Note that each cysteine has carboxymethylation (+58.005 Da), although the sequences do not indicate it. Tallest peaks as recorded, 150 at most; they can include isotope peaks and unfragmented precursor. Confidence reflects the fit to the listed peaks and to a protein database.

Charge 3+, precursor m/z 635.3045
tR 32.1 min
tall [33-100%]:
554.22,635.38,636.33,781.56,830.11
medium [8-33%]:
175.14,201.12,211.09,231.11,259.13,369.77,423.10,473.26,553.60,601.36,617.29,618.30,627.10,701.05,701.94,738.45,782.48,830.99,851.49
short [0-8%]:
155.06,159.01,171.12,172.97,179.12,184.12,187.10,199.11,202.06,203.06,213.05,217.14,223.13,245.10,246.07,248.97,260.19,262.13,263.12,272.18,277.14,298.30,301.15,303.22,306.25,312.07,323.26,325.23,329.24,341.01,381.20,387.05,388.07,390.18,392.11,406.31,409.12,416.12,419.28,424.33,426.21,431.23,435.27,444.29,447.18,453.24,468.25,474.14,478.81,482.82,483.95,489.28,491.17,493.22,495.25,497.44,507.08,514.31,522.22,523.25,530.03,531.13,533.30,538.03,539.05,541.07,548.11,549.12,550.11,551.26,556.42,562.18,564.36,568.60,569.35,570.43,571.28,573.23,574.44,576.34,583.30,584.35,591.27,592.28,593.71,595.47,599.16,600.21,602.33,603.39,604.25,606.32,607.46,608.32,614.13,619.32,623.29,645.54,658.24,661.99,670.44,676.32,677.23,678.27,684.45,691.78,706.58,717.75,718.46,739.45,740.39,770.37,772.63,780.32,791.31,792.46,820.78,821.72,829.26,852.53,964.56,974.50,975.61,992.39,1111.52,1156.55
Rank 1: GGMPCMGTFLLHQGIQR (0.99)
Mods: only the fixed ones | Chemical formula: C81H130N24O23S3 | Theoretical neutral mass: 1902.8903 Da | Error: +0.7 ppm | Share of listed intensity explained: 24% | Bond coverage: 11 of 16 | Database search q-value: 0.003 | Protein match: plus-end-directed kinesin ATPase (Kif1a, A0A087WQE8) | Stretches of unproven order: G1-M3, M6-T8, G14-I15
Marked peaks:
mz,ion
175.14,y1
303.22,y2
473.26,y4
601.36,y5
738.45,y6
369.77,y6^2
851.49,y7
964.56,y8
556.42,y9^2
701.05,y12^2
781.56,y13^2
830.11,y14^2
553.60,y14^3
246.07,b3
617.29,b6-H2O
602.33,y5 iso1
739.45,y6 iso1
852.53,y7 iso1

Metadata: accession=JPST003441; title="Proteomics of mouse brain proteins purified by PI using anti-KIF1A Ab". The analysed material came from Mus musculus. The sample: material: brain; treatment: pull-down with anti-KIF1A antibody. The peptides come from proteins digested with trypsin. Instrument: Orbitrap Fusion Lumos; fragmentation: HCD. Expect fragment mass errors of up to 0.5 m/z.